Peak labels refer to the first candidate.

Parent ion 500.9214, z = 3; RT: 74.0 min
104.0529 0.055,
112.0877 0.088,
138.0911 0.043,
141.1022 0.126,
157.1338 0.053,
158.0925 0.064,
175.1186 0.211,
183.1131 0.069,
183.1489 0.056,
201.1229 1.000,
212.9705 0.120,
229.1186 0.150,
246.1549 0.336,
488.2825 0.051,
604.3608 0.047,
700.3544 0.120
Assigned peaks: y1 +R (175.12), y2 +A (246.15), y4 +LE (488.28), y6 +PD (700.35), b2 +DL (229.12), y1-NH3 (158.09), a2 (201.12), imm(M) (104.05), imm(R-NH3) (112.09)
Likeliest peptide: DLADMVRPDLEAR
Assignment confidence: probable
Modifications: none; Molecular formula: C62H105N19O22S; Monoisotopic mass: 1499.7402 Da; Precursor mass error: +1.4 ppm; Share of listed intensity explained: 80%; Bonds covered: 5 of 12; Neutral mass: 1499.742 Da; Order taken from the database: D1-L2, A3-R7, P8-D9, L10-E11

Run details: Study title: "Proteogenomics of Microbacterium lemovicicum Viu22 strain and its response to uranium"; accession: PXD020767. The sample analysed here came from Microbacterium sp. LEw-1055. Recorded for this sample: strain: Viu22. Digestion: trypsin. Recorded on Q Exactive HF.